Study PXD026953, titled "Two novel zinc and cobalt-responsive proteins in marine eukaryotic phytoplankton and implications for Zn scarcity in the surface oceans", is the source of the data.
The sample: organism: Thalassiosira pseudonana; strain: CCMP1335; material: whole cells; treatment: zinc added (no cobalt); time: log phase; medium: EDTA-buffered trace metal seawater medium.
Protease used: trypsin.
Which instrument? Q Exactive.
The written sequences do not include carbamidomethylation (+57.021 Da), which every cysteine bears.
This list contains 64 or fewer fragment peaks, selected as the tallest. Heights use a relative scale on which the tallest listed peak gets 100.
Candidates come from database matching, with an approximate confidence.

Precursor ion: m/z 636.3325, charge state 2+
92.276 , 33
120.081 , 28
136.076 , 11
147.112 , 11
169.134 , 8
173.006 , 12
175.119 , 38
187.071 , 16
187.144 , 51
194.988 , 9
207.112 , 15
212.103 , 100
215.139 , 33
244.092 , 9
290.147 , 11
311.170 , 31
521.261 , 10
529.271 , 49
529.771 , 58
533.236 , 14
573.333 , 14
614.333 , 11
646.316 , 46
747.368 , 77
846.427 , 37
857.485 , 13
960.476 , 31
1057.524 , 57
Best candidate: LTPNVTLNEDR
Match confidence: 99%
PTMs: none | Formula: C53H90N16O20 | Calculated mass: 1270.6517 Da | Mass error: -1.0 ppm | Intensity explained: 77% | Bond coverage: 8 of 10
What each peak is: y1 (175.119); y2 (290.147); y4 (533.236); y5 (646.316); y6 (747.368); y7 (846.427); y8 (960.476); y9 (1057.524); y9²⁺ (529.271); b2 (215.139); a2 (187.144); internal-PN (212.103); internal-NE (244.092); internal-PNV (311.170); y9²⁺ isotope (529.771)